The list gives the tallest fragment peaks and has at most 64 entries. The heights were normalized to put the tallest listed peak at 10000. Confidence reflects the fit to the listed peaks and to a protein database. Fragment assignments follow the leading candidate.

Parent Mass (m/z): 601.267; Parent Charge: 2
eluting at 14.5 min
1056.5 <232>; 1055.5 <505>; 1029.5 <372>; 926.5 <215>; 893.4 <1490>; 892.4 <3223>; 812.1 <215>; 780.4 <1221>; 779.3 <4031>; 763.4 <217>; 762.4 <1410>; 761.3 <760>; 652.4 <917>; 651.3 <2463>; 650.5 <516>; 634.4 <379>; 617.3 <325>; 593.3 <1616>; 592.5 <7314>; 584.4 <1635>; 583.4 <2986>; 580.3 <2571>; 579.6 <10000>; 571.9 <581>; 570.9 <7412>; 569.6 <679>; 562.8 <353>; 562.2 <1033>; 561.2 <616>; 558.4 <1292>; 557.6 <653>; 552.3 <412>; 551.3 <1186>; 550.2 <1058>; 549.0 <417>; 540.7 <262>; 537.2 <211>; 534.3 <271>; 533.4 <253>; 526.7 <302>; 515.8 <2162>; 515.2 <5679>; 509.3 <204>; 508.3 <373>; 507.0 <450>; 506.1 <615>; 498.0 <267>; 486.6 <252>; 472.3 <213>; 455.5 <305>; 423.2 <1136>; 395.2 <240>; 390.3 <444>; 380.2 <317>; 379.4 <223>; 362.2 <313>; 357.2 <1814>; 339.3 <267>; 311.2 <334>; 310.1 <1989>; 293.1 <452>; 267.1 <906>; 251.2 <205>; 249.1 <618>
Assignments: y4 = 550.2, y5 +T = 651.3, y6 +Q = 779.3, y7 +L = 892.4, y8 +H = 1029.5, y8++ = 515.2, b2 +(carb)-EH = 310.1, b3 +L = 423.2, b4 +Q = 551.3, b7 +TC(cam)N = 926.5, b8 +E = 1055.5, y6-H2O = 761.3, y6-NH3 = 762.4, b4-NH3 = 534.3, a3 = 395.2, prec-H2O++ = 592.5, b4 isotope = 552.3, y6-NH3 isotope = 763.4, y6 isotope = 780.4, y7 isotope = 893.4, b8 isotope = 1056.5
Peptide: (carb)-EHLQTC(cam)NEK [90%]
Theoretical neutral mass: 1200.5193 Da
Explained intensity: 44%
Bond coverage: 7 of 8
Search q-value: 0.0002
Species: Bacillus subtilis
Neutral mass: 1200.519 Da

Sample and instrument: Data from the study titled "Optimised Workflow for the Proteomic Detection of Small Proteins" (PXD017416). This one is from Bacillus subtilis subsp. subtilis str. 168. enzyme=trypsin. Which fragmentation method? CID. Expect fragment mass errors of up to 0.5 m/z.